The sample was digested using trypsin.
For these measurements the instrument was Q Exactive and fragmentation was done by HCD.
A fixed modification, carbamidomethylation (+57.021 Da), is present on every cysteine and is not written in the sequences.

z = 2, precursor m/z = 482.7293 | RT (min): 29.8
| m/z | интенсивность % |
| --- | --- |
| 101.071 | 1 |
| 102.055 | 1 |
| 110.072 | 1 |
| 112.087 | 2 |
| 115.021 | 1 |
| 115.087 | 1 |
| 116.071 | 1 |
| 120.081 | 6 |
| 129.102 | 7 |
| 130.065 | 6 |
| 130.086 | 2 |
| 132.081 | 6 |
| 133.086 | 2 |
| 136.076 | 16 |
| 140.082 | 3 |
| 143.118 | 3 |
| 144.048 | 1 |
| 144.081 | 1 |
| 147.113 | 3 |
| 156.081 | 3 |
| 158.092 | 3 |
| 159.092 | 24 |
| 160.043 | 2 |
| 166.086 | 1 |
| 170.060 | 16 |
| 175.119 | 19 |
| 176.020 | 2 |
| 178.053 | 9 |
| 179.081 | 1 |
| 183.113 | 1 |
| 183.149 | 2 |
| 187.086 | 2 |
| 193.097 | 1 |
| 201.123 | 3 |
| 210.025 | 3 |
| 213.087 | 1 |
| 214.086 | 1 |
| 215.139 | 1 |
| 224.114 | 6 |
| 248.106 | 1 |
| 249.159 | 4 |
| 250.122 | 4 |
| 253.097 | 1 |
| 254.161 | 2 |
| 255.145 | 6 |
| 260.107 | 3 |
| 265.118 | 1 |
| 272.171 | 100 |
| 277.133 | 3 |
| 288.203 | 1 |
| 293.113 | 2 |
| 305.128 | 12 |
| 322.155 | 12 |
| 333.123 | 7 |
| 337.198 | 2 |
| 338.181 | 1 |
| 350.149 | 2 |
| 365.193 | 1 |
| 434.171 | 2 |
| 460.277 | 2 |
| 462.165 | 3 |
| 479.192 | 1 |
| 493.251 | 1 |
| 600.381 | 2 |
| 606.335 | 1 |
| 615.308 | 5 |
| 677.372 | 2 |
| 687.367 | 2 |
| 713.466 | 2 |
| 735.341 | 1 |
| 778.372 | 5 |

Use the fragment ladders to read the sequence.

Taking the precursor at m/z 482.7293 with its charge of 2+, we get a neutral mass of 963.444 Da.

Series: y; read from: C-terminus; start: water plus a proton (19.018):
y1 175.119: +156.101 = R
y2 272.171: +97.052 = P
y ion 615.308: +343.137 = an unassigned stretch
y ion 778.372: +163.064 = Y
Difference between MH+ and the last y ion: 186.08 = W

b series, read from the N-terminus, beginning at a proton (1.007):
b2 350.149: +349.142 = a gap (could be W + Y, in either order)
b3 479.192: +129.043 = E

Between the cleavages of b 479.192 and y 272.171, by the precursor mass: 214.10 = a gap (could be D + V, in either order)

These singly charged ions give only part of the sequence: WYE(214.10 Da)PR.

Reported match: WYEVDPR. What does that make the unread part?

214.10: VD, 214.095 by calculation
Its calculated mass is 963.445 Da, and the precursor gives 963.444.

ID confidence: secure, 98%
Annotated peaks: 272.17 [y_2]; 159.09 [immonium W]; 175.12 [y_1]; 136.08 [immonium Y]; 322.16 [a_2]; 255.15 [y_2-NH3]; 615.31 [y_5]; 778.37 [y_6]; 158.09 [y_1-NH3]; 254.16 [y_2-H2O]; 350.15 [b_2]; 112.09 [immonium R-NH3]; 293.11 [int YE]; 213.09 [int DP]; 102.06 [immonium E]; 479.19 [b_3]; 265.12 [int YE-CO]